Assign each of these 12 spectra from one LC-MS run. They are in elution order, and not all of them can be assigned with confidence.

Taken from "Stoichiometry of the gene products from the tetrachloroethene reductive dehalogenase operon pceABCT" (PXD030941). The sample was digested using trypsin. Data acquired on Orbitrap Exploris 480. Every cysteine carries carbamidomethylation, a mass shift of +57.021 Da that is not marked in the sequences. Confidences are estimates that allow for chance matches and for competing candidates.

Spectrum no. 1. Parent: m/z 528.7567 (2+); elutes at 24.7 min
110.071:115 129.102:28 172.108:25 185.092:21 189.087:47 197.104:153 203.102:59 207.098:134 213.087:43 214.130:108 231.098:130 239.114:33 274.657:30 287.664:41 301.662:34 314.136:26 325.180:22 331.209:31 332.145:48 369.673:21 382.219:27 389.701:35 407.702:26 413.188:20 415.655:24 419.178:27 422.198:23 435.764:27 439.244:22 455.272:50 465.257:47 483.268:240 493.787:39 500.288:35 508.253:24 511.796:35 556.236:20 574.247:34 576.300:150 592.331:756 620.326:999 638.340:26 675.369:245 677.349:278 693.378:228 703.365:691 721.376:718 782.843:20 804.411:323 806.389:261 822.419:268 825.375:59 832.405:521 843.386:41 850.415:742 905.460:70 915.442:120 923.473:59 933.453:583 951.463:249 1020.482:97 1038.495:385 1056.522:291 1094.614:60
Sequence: GRPATHTETS (99%)
Modified residues: none
Backbone bonds with an ion: 7 of 9
Cleavage: one end was not made by the enzyme
Peak identities: 207.098 y2 | 574.247 y5 | 843.386 y8 | 422.198 y8(2+) | 214.130 b2 | 382.219 b4 | 483.268 b5 | 620.326 b6 | 721.376 b7 | 850.415 b8 | 951.463 b9 | 189.087 y2-18 | 419.178 y4-18 | 556.236 y5-18 | 825.375 y8-18 | 413.188 y8-18(2+) | 197.104 b2-17 | 465.257 b5-18 | 301.662 b6-18(2+) | 703.365 b7-18 | 832.405 b8-18 | 933.453 b9-18 | 455.272 a5 | 592.331 a6 | 693.378 a7 | 822.419 a8 | 923.473 a9 | 203.102 internal-TE-28 | 213.087 internal-TE-18 | 231.098 internal-TE | 239.114 internal-TH | 314.136 internal-TET-18 | 332.145 internal-TET | 508.253 internal-PATHT | 110.071 imm H

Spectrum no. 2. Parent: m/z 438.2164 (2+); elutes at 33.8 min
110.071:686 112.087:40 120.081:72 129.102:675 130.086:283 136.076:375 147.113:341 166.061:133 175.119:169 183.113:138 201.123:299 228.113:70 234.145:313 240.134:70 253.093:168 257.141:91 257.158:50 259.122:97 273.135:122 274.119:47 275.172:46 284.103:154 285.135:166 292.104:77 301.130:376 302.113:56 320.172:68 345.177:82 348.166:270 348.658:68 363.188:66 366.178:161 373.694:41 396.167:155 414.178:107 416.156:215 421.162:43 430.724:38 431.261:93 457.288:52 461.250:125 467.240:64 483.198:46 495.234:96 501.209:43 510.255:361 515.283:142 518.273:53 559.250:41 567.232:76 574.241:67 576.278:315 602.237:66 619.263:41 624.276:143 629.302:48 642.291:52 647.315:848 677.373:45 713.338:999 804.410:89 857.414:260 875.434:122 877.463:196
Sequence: EVHFESK (99%)
Modified residues: none
Backbone bonds with an ion: 6 of 6
Cleavage: one end was not made by the enzyme
Peak identities: 147.113 y1 | 234.145 y2 | 363.188 y3 | 510.255 y4 | 647.315 y5 | 373.694 y6(2+) | 366.178 b3 | 642.291 b5 | 129.102 y1-18 | 130.086 y1-17 | 345.177 y3-18 | 629.302 y5-18 | 348.166 b3-18 | 495.234 b4-18 | 624.276 b5-18 | 201.123 a2 | 396.167 internal-HFE-18 | 414.178 internal-HFE | 501.209 internal-HFES | 110.071 imm H | 120.081 imm F

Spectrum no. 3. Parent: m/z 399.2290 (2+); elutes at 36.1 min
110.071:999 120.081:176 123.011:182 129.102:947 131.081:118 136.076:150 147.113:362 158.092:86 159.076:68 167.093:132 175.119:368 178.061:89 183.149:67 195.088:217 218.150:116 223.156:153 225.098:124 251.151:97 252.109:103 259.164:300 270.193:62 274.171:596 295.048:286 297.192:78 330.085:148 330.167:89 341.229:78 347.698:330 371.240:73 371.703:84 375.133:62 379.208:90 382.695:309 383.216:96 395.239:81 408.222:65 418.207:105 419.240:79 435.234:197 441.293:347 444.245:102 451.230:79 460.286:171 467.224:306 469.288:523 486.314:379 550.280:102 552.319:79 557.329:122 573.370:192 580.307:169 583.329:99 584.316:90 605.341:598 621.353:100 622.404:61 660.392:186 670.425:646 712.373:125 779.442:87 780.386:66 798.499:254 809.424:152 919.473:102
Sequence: HSLEIAK (80%)
Peak identities: 147.113 y1 | 218.150 y2 | 660.392 y6 | 225.098 b2 | 467.224 b4 | 580.307 b5 | 129.102 y1-18 | 110.071 imm H

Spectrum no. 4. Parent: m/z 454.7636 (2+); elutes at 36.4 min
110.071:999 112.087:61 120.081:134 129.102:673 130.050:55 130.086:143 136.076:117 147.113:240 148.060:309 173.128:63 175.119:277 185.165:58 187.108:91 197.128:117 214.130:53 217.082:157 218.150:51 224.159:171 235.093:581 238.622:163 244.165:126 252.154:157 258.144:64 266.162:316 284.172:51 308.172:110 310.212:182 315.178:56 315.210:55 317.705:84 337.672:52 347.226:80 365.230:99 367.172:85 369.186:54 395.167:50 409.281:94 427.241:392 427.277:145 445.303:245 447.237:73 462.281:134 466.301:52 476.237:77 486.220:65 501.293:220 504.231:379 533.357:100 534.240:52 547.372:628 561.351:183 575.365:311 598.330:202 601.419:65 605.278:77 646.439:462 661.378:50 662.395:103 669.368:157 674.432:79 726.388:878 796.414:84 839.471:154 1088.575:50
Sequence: HKPVIVSE (98%)
Modified residues: none
Backbone bonds with an ion: 5 of 7
Cleavage: one end was not made by the enzyme
Peak identities: 148.060 y1 | 235.093 y2 | 266.162 b2 | 462.281 b4 | 575.365 b5 | 674.432 b6 | 130.050 y1-18 | 217.082 y2-18 | 547.372 a5 | 646.439 a6 | 310.212 internal-PVI | 409.281 internal-PVIV | 110.071 imm H

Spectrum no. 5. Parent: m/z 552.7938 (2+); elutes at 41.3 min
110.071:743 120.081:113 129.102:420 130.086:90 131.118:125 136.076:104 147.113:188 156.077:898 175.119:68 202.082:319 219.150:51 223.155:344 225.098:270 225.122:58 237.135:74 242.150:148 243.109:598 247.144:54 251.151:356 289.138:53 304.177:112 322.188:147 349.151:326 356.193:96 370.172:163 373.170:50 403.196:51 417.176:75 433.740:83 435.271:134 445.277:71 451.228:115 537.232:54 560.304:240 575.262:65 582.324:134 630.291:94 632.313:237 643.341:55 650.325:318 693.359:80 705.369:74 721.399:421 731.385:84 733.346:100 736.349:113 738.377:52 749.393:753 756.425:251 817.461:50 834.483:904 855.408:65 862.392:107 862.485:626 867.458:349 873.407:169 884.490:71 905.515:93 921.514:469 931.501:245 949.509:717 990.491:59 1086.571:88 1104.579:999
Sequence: RAGYTTVISH (75%)
Peak identities: 156.077 y1 | 243.109 y2 | 356.193 y3 | 650.325 b6 | 749.393 b7 | 862.485 b8 | 949.509 b9 | 225.098 y2-18 | 632.313 b6-18 | 731.385 b7-18 | 931.501 b9-18 | 721.399 a7 | 834.483 a8 | 921.514 a9 | 1104.579 prec | 110.071 imm H | 136.076 imm Y

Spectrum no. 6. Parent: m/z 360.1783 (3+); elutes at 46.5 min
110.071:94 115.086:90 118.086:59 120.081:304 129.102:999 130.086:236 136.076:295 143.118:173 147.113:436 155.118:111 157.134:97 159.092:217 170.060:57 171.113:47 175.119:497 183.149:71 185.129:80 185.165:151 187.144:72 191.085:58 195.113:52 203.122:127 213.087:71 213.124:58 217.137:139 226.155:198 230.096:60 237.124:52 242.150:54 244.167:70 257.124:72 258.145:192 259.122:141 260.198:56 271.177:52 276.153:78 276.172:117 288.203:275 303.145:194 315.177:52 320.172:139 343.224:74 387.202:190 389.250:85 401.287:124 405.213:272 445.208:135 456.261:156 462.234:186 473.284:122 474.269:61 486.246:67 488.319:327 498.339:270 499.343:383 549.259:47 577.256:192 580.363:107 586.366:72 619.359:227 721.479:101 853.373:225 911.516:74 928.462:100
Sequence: KFEPDWEK (99%)
Modified residues: none
Backbone bonds with an ion: 6 of 7
Cleavage: one end was not made by the enzyme
Peak identities: 147.113 y1 | 276.153 y2 | 462.234 y3 | 577.256 y4 | 276.172 b2 | 405.213 b3 | 129.102 y1-18 | 130.086 y1-17 | 258.145 y2-18 | 445.208 y3-17 | 387.202 b3-18 | 120.081 imm F | 159.092 imm W

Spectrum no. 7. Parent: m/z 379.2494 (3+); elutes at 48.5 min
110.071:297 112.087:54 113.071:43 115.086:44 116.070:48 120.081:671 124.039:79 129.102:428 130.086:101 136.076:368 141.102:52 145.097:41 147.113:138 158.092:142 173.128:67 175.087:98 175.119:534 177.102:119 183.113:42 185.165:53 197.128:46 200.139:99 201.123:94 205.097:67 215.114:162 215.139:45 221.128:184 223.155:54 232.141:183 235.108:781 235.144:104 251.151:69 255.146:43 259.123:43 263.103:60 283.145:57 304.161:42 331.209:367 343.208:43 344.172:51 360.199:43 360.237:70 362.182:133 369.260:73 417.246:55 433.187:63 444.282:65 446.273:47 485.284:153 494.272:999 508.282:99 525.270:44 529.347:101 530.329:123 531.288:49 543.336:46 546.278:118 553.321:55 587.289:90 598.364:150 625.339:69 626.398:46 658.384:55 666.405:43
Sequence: unknown

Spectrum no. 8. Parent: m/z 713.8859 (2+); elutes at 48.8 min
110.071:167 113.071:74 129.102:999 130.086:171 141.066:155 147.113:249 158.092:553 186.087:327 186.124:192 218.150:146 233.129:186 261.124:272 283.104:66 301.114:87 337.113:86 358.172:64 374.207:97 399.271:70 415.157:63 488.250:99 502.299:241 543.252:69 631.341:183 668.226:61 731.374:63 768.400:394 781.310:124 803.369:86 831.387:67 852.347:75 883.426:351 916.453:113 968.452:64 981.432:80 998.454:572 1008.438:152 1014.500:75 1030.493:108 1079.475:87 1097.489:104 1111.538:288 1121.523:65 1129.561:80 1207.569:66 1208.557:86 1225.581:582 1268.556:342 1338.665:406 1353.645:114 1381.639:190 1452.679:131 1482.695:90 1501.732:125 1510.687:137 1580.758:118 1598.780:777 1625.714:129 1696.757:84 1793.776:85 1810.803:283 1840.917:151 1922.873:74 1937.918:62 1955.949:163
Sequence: VVVGDGQGNVGAGLGK (60%)
Peak identities: 147.113 y1 | 502.299 y6 | 1129.561 y13 | 129.102 y1-18 | 130.086 y1-17 | 186.124 y2-18 | 1111.538 y13-18

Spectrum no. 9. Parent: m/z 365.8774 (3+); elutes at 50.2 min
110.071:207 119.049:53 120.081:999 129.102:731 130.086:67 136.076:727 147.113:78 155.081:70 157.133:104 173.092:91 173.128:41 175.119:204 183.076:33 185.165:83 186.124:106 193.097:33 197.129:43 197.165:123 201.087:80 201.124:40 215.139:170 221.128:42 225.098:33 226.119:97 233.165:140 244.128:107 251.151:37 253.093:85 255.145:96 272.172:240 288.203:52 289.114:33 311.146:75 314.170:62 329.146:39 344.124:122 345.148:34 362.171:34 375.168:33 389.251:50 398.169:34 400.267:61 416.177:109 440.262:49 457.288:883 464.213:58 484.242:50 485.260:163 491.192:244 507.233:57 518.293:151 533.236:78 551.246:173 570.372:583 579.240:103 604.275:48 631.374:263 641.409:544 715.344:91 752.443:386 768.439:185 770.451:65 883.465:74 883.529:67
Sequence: VLDHLETLR (90%)
Modified residues: none
Backbone bonds with an ion: 7 of 8
Cleavage: one end was not made by the enzyme
Peak identities: 175.119 y1 | 288.203 y2 | 389.251 y3 | 518.293 y4 | 631.374 y5 | 768.439 y6 | 883.465 y7 | 186.124 y3-18(2+) | 185.165 a2 | 110.071 imm H

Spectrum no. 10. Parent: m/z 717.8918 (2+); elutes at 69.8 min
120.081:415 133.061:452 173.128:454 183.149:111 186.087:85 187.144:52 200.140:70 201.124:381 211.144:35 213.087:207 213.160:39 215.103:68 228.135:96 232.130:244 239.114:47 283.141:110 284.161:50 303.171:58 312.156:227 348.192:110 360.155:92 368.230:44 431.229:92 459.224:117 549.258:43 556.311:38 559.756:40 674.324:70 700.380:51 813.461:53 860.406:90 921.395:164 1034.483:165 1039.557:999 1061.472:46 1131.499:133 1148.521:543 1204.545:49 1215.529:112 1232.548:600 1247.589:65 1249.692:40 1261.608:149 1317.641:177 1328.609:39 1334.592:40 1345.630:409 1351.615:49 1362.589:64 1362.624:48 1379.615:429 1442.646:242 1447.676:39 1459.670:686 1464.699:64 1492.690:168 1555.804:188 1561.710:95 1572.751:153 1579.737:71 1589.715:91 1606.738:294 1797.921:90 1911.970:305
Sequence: ANPIPEIWPIER (50%)
Peak identities: 700.380 y5 | 813.461 y6 | 1039.557 y8 | 1249.692 y10 | 186.087 b2 | 283.141 b3

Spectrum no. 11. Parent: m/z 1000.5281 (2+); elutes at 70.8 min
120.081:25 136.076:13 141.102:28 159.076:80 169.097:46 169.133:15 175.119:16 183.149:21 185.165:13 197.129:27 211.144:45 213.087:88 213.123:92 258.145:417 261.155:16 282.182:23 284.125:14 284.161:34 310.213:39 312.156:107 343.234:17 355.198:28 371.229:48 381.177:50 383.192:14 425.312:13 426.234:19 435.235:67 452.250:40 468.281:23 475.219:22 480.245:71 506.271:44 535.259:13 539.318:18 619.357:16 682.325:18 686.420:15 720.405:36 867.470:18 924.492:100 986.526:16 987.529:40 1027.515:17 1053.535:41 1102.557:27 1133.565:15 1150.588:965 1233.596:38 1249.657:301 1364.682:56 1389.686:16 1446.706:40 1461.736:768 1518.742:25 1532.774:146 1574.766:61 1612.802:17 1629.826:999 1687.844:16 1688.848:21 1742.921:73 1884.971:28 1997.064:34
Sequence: SAVLPAPDVPEGFTLAPYR (99%)
Modified residues: none
Backbone bonds with an ion: 16 of 18
Cleavage: one end was not made by the enzyme
Peak identities: 175.119 y1 | 435.235 y3 | 506.271 y4 | 619.357 y5 | 720.405 y6 | 867.470 y7 | 924.492 y8 | 1053.535 y9 | 1150.588 y10 | 1249.657 y11 | 1364.682 y12 | 1461.736 y13 | 1532.774 y14 | 1629.826 y15 | 1742.921 y16 | 159.076 b2 | 258.145 b3 | 371.229 b4 | 468.281 b5 | 539.318 b6 | 1612.802 y15-17 | 343.234 a4 | 141.102 internal-PA-28 | 169.097 internal-PA | 169.133 internal-VP-28 | 183.149 internal-LP-28 | 197.129 internal-VP | 211.144 internal-LP | 213.087 internal-PD | 282.182 internal-LPA | 284.125 internal-APD | 310.213 internal-VLP | 312.156 internal-PDV | 381.177 internal-PAPD | 383.192 internal-APDV | 480.245 internal-PAPDV | 120.081 imm F | 136.076 imm Y

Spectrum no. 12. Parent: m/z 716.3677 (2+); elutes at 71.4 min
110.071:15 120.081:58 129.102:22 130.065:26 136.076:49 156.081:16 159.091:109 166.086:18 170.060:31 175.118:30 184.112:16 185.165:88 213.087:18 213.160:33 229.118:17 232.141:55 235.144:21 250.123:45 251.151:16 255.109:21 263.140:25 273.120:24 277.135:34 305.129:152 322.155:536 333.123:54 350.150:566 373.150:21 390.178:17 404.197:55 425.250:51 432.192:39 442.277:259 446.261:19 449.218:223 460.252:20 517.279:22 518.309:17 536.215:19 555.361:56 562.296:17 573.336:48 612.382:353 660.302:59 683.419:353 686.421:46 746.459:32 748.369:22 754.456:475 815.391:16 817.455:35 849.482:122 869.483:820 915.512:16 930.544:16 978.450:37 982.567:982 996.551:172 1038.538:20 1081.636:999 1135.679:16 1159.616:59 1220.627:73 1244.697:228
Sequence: GNTYFYILLDGR (90%)
Modified residues: none
Backbone bonds with an ion: 8 of 11
Cleavage: one end was not made by the enzyme
Peak identities: 175.118 y1 | 232.141 y2 | 460.252 y4 | 573.336 y5 | 686.421 y6 | 849.482 y7 | 425.250 y7(2+) | 996.551 y8 | 1159.616 y9 | 273.120 b3 | 255.109 b3-18 | 120.081 imm F | 136.076 imm Y